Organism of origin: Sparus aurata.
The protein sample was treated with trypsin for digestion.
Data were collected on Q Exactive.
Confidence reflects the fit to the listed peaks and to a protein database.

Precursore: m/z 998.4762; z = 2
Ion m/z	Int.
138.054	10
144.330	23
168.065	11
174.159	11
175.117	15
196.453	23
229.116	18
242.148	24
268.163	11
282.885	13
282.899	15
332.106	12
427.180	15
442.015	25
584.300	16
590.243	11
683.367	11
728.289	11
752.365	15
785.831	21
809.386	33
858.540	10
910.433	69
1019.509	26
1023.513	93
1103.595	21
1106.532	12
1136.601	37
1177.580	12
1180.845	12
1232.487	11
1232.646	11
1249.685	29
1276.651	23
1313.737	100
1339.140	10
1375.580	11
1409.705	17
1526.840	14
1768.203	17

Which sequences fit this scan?
LDDNEC[+57.0215]LIITGSQQFSR (99%)

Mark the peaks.
175.117 → y1
229.116 → b2
752.365 → y6
809.386 → y7
910.433 → y8
1023.513 → y9
1136.601 → y10
1232.646 → y11-NH3
1249.685 → y11
1409.705 → y12

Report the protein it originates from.
poly(ADP-ribose) glycohydrolase (pargl, A0A671YJW5), residues 490 to 506.

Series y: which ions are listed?
y1, y6, y7, y8, y9, y10, y11 and y12.

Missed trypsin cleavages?
There are none.